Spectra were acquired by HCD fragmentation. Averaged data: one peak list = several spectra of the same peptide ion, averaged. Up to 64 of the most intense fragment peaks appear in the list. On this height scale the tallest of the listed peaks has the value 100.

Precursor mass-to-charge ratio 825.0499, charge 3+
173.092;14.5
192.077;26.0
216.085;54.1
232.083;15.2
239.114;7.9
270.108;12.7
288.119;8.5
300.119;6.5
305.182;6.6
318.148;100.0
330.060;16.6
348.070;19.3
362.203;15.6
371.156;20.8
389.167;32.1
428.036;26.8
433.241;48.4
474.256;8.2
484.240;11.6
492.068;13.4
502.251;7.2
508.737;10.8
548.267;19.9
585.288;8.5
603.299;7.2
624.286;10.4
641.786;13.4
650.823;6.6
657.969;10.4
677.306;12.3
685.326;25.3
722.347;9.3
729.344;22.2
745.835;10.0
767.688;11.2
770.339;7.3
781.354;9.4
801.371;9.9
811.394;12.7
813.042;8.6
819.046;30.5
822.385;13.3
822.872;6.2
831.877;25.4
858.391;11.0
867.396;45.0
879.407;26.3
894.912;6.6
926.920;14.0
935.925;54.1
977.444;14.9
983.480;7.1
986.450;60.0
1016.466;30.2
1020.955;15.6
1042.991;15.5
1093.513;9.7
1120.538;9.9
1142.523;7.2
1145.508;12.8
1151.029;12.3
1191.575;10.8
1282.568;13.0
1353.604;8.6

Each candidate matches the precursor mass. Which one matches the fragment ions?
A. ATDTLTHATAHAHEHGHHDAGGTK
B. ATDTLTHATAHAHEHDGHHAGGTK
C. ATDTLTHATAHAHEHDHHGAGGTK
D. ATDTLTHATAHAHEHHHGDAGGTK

Candidate A. For the b and y ions, the match counts are 35 for A, 31 for B, 31 for C and 32 for D.

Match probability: 0.99
Peaks accounted for:
173.092  b2
239.114  int. TH
270.108  b3-H2O
288.119  b3
305.182  y3
362.203  y4
371.156  b4-H2O
389.167  b4
433.241  y5
474.256  a5
484.240  b5-H2O
502.251  b5
508.737  y10++
548.267  y6
585.288  b6-H2O
603.299  b6
641.786  y12++
677.306  y13++
685.326  y7
722.347  b7-H2O
729.344  b14++
745.835  y14++
767.688  y22+++
781.354  y15++
801.371  y23+++
811.394  b8
819.046  prec-H2O+++
822.385  y8
822.872  y16-H2O++
831.877  y16++
858.391  y17-H2O++
867.396  y17++
879.407  y9
894.912  b17++
926.920  y18-H2O++
935.925  y18++
977.444  y19-H2O++
983.480  b10
986.450  y19++
1016.466  y10
1020.955  b19++
1042.991  y20++
1093.513  y21++
1120.538  b11
1142.523  y22-NH3++
1145.508  y11
1151.029  y22++
1191.575  b12
1282.568  y12
1353.604  y13